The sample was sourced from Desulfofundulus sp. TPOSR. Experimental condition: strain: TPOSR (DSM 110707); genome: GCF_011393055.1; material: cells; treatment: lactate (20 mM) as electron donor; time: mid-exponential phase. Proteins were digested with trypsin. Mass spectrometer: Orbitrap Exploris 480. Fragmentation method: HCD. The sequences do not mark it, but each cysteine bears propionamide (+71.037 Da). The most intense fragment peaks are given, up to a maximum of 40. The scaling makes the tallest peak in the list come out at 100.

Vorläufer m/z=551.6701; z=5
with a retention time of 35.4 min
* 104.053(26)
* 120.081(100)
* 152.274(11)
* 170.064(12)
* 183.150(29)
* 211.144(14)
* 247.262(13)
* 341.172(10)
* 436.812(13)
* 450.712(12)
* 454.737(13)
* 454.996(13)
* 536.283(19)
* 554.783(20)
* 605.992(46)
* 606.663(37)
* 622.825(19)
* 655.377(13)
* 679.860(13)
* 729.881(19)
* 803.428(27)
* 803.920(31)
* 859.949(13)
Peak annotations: y6 at 655.377 | y12++ at 622.825 | y14++ at 729.881 | y15++ at 803.428 | y16++ at 859.949 | y17+++ at 605.992 | int(PL-CO) at 183.150 | int(PL) at 211.144 | Imm-M at 104.053 | Imm-F at 120.081
Matches:
1) NWDACMFPLFTLHGSGHNPRPTGK | 0.90
Monoisotopic mass: 2753.2955 Da | Precursor error: +6.8 ppm | Intensity explained: 58% | Protein match: 4Fe-4S dicluster domain-containing protein (SAMN02745219_00970, A0A1M6DMA9) | Neutral mass: 2753.314 Da | Order not shown by the fragments: N1-F7, T11-L12, H13-N18, P19-K24